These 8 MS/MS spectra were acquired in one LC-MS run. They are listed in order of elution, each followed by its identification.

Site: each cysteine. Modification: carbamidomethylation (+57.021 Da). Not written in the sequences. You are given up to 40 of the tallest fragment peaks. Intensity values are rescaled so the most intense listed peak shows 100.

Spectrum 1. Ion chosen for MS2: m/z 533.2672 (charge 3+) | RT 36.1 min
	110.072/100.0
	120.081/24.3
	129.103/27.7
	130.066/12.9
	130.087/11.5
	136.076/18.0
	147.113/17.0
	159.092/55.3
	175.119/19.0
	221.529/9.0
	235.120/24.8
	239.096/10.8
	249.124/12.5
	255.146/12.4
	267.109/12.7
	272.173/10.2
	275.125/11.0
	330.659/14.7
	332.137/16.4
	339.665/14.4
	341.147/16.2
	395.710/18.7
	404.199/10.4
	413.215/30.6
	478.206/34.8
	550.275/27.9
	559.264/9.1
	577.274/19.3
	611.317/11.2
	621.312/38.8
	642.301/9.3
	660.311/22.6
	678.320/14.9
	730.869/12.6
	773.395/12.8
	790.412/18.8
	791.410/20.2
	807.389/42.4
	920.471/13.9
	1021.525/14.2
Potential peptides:
  HPDQVTLWAHHEK (prob. 0.99)
Explained intensity: 78%; Cleavages seen: 10 of 12; Protein match: Phospholipase D2 (PLD2, O14939); Location: 432-444; Stretches of unproven order: D3-Q4, H11-E12
What each peak is: 110.072 (immonium H); 129.103 (y1-H2O); 130.087 (y1-NH3); 147.113 (y1); 159.092 (immonium W); 235.120 (b2); 267.109 (internal-HE); 275.125 (internal-HH); 330.659 (b6-H2O++); 332.137 (b3-H2O); 339.665 (b6++); 341.147 (internal-PDQ); 404.199 (y6++); 413.215 (y3); 478.206 (b4); 550.275 (y4); 559.264 (b5-H2O); 577.274 (b5); 621.312 (y5); 660.311 (b6-H2O); 678.320 (b6); 730.869 (y12++); 773.395 (b7-H2O); 791.410 (b7); 807.389 (y6); 920.471 (y7); 1021.525 (y8)

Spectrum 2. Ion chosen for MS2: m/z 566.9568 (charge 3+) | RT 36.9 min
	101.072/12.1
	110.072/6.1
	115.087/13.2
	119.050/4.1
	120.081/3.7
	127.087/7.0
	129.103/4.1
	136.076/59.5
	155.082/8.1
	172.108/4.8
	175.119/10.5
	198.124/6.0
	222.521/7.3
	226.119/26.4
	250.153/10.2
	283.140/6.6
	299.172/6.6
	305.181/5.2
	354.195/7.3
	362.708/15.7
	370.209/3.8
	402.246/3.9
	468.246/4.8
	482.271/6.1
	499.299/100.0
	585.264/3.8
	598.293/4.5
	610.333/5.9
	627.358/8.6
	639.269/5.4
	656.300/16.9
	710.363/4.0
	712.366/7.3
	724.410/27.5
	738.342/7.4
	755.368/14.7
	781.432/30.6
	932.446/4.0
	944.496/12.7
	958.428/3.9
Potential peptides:
  APSRQ(deam)DVYGPQPQVR (prob. 0.99)
Explained intensity: 83%; Cleavages seen: 8 of 14; Protein match: Catenin delta-1 (CTNND1, O60716); Location: 250-264; Stretches of unproven order: A1-D6, Q13-V14
What each peak is: 101.072 (immonium Q); 127.087 (internal-GP-CO); 136.076 (immonium Y); 155.082 (internal-GP); 175.119 (y1); 198.124 (internal-PQ-CO); 226.119 (internal-PQ); 250.153 (y4++); 283.140 (internal-GPQ); 354.195 (y6-NH3++); 362.708 (y6++); 402.246 (y3); 482.271 (y4-NH3); 499.299 (y4); 585.264 (internal-PSRQ(deam)D); 610.333 (y5-NH3); 627.358 (y5); 639.269 (b6-NH3); 656.300 (b6); 724.410 (y6); 738.342 (b7-NH3); 755.368 (b7); 781.432 (y7); 944.496 (y8); 958.428 (b9-NH3)

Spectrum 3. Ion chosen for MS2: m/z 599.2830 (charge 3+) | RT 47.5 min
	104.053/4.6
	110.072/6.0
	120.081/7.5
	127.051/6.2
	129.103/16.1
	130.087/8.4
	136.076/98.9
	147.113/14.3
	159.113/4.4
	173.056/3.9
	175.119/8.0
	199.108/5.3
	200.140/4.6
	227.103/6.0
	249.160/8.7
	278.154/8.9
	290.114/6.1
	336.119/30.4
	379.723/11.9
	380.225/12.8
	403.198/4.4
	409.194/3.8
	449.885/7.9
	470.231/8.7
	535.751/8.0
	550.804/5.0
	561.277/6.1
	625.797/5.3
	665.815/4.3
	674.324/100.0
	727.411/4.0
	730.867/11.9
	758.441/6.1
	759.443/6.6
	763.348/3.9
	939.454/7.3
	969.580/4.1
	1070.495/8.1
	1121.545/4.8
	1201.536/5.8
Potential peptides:
  GDYLPETTRPQEMMK (prob. 0.99)
Explained intensity: 69%; Cleavages seen: 9 of 14; Protein match: Ectopic P granules protein 5 homolog (EPG5, Q9HCE0); Location: 598-612; Stretches of unproven order: G1-D2, T7-R9, P10-E12
What each peak is: 104.053 (immonium M); 129.103 (y1-H2O); 130.087 (y1-NH3); 136.076 (immonium Y); 147.113 (y1); 173.056 (b2); 199.108 (internal-PE-CO); 227.103 (internal-PE); 278.154 (y2); 336.119 (b3); 409.194 (y3); 561.277 (y9++); 625.797 (y10++); 665.815 (y11-NH3++); 674.324 (y11++); 730.867 (y12++); 763.348 (y6); 1121.545 (y9)

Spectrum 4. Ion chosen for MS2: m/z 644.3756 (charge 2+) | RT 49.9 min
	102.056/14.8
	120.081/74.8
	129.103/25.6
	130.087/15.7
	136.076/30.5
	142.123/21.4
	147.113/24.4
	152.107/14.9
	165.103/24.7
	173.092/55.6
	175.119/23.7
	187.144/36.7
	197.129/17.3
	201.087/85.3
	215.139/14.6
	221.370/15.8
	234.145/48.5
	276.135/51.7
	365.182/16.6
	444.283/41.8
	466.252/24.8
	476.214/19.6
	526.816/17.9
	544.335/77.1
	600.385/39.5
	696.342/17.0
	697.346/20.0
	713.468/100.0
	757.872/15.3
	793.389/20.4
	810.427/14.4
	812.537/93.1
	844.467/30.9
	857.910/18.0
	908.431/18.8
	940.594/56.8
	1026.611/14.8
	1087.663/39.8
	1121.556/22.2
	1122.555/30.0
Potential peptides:
  AEFQVLRPISK (prob. 0.99)
Explained intensity: 67%; Cleavages seen: 8 of 10; Protein match: ATP-dependent RNA helicase homolog DQX1 (DQX1, Q8TE96); Location: 356-366; Stretches of unproven order: A1-E2, P8-I9
What each peak is: 102.056 (immonium E); 120.081 (immonium F); 129.103 (y1-H2O); 130.087 (y1-NH3); 147.113 (y1); 173.092 (a2); 201.087 (b2); 234.145 (y2); 276.135 (internal-FQ); 444.283 (y4); 476.214 (b4); 544.335 (y9++); 600.385 (y5); 713.468 (y6); 812.537 (y7); 844.467 (b7); 940.594 (y8); 1087.663 (y9)

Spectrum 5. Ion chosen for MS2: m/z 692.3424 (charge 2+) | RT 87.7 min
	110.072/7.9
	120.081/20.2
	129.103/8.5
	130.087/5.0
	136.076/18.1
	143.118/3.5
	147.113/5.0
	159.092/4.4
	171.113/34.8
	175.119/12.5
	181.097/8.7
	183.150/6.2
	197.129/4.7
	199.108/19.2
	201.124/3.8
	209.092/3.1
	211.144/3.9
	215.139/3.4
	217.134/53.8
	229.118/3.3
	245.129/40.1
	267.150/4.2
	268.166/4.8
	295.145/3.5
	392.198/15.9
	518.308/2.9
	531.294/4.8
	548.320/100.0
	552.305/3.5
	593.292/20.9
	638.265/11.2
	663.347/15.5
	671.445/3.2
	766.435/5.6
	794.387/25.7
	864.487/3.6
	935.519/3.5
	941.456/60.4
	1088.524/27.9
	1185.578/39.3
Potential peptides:
  PTPFFMDPIYR (prob. 0.99)
Explained intensity: 88%; Cleavages seen: 7 of 10; Protein match: Histone-lysine N-methyltransferase MECOM (MECOM, Q03112); Location: 820-830; Stretches of unproven order: P1-T2, P8-Y10
What each peak is: 120.081 (immonium F); 136.076 (immonium Y); 171.113 (a2); 175.119 (y1); 181.097 (b2-H2O); 183.150 (internal-PI-CO); 199.108 (b2); 211.144 (internal-PI); 217.134 (internal-PF-CO); 245.129 (internal-PF); 267.150 (internal-FF-CO); 268.166 (a3); 295.145 (internal-FF); 392.198 (internal-PFF); 531.294 (y4-NH3); 548.320 (y4); 593.292 (y9++); 638.265 (internal-PFFMD); 663.347 (y5); 794.387 (y6); 941.456 (y7); 1088.524 (y8); 1185.578 (y9)

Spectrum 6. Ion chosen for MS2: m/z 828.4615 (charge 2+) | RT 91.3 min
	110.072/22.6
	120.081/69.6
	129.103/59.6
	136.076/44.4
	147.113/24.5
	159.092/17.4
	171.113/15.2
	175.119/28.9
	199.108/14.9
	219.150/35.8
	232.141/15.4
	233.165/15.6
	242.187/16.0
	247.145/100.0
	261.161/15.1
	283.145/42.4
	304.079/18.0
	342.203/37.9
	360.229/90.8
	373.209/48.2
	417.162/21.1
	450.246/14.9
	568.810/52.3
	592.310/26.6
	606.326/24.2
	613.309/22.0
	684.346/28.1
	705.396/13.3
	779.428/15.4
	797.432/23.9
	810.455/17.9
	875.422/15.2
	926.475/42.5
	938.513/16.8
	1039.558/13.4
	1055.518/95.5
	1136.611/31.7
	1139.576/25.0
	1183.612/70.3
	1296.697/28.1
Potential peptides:
  VFLLKEELAYFQR (prob. 0.99)
Explained intensity: 59%; Cleavages seen: 10 of 12; Protein match: Rab-interacting lysosomal protein (RILP, Q96NA2); Location: 262-274; Stretches of unproven order: V1-F2, F11-Q12
What each peak is: 120.081 (immonium F); 136.076 (immonium Y); 175.119 (y1); 219.150 (a2); 233.165 (internal-FL-CO); 242.187 (internal-LK); 247.145 (b2); 261.161 (internal-FL); 360.229 (b3); 450.246 (y3); 592.310 (y9++); 613.309 (y4); 684.346 (y5); 705.396 (y11++); 797.432 (y6); 926.475 (y7); 1055.518 (y8); 1183.612 (y9); 1296.697 (y10)

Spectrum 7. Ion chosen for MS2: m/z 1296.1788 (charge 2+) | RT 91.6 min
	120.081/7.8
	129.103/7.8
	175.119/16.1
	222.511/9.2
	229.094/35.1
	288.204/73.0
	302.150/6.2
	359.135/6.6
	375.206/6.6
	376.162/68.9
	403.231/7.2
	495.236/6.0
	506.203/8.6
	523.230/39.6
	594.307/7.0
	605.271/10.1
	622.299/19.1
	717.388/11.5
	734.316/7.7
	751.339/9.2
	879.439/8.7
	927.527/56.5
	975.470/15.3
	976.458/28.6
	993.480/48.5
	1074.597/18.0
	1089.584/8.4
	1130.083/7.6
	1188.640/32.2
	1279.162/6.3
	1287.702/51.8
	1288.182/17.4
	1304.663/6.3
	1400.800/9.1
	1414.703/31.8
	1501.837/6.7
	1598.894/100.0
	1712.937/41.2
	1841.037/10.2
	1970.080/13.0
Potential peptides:
  NNFFVEKNPTIVNFPITNVDLR (prob. 0.99)
Explained intensity: 88%; Cleavages seen: 17 of 21; Protein match: Ubiquitin carboxyl-terminal hydrolase 39 (USP39, Q53GS9); Location: 460-481; Stretches of unproven order: P15-I16, T17-V19
What each peak is: 120.081 (immonium F); 175.119 (y1); 229.094 (b2); 288.204 (y2); 359.135 (b3-NH3); 376.162 (b3); 403.231 (y3); 495.236 (a4); 506.203 (b4-NH3); 523.230 (b4); 594.307 (a5); 605.271 (b5-NH3); 622.299 (b5); 717.388 (y6); 734.316 (b6-NH3); 751.339 (b6); 879.439 (b7); 927.527 (y8); 975.470 (b8-H2O); 976.458 (b8-NH3); 993.480 (b8); 1074.597 (y9); 1188.640 (y10); 1287.702 (y11); 1304.663 (b11); 1400.800 (y12); 1501.837 (y13); 1598.894 (y14); 1712.937 (y15); 1841.037 (y16); 1970.080 (y17)

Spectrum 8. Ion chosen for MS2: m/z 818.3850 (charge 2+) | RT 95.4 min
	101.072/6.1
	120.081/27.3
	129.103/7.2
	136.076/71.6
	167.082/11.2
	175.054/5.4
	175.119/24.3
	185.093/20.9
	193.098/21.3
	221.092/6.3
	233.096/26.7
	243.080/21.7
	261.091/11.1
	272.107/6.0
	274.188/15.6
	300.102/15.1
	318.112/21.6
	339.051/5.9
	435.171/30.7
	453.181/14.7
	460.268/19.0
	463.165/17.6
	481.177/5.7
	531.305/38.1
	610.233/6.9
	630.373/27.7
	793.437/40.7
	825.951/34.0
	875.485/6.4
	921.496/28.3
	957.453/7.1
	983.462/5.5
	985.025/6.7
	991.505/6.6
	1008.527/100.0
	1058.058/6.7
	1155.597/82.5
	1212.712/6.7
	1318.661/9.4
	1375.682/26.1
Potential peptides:
  EMGYFSQYVAWVR (prob. 0.99)
Explained intensity: 81%; Cleavages seen: 11 of 12; Protein match: Prominin-2 (PROM2, Q8N271); Location: 734-746; Stretches of unproven order: E1-M2
What each peak is: 101.072 (immonium Q); 120.081 (immonium F); 136.076 (immonium Y); 175.119 (y1); 193.098 (internal-GY-CO); 221.092 (internal-GY); 233.096 (a2); 243.080 (b2-H2O); 261.091 (b2); 274.188 (y2); 300.102 (b3-H2O); 318.112 (b3); 453.181 (a4); 460.268 (y3); 463.165 (b4-H2O); 481.177 (b4); 531.305 (y4); 610.233 (b5-H2O); 630.373 (y5); 793.437 (y6); 921.496 (y7); 991.505 (y8-NH3); 1008.527 (y8); 1155.597 (y9); 1318.661 (y10); 1375.682 (y11)

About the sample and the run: Organism: Homo sapiens. The sample: material: bladder tissue; method: LC-MS/MS, Q Exactive HF. Proteolytic enzyme: trypsin. Which fragmentation method? HCD.